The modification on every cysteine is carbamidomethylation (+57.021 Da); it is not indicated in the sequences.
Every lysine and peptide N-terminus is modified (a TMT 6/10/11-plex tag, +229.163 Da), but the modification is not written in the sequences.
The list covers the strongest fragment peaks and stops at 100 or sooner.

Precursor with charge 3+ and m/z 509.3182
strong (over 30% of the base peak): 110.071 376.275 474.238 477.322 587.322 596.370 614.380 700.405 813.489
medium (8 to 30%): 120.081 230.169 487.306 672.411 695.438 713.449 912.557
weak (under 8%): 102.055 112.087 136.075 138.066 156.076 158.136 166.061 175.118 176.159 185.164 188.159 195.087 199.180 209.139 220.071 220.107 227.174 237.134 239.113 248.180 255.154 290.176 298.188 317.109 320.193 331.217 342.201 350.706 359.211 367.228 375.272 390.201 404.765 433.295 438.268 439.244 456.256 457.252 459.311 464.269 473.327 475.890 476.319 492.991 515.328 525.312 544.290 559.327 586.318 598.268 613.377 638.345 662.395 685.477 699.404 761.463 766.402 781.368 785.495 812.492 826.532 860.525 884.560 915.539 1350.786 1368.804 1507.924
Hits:
1) EDLLIVHTK	very strong, 99%
Modifications: only the fixed ones; Theoretical neutral mass: 1524.9281 Da; Precursor error: +3.0 ppm; Explained intensity: 84%; Bonds covered: 8 of 8; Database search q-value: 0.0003; Protein match: Histone deacetylase 11 (NEMVEDRAFT_v1g241031, A7RVS1); Species: Nematostella vectensis
Assigned peaks: y1 +K (376.275), y2 +T (477.322), y3 +H (614.380), y4 +V (713.449), y5 +I (826.532), b1 +E (359.211), b2 +D (474.238), b3 +L (587.322), b4 +L (700.405), b5 +I (813.489), b6 +V (912.557), b7(2+) +H (525.312), y2-18 (459.311), y3-18 (596.370), y4-18 (695.438), y5-18(2+) (404.765), a1 (331.217), a3 (559.327), a4 (672.411), a5 (785.495), a6 (884.560), internal LL-28 (199.180), internal VH-28 (209.139), internal LL (227.174), internal VH (237.134), internal HT (239.113), internal DLL (342.201), Imm-E (102.055), Imm-H (110.071), whole tag (230.169)

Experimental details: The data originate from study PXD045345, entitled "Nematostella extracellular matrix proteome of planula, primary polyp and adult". The sample was sourced from Nematostella vectensis. Conditions of this sample: material: decellularized mesoglea (extracellular matrix). The protease here was trypsin. Run on Q Exactive.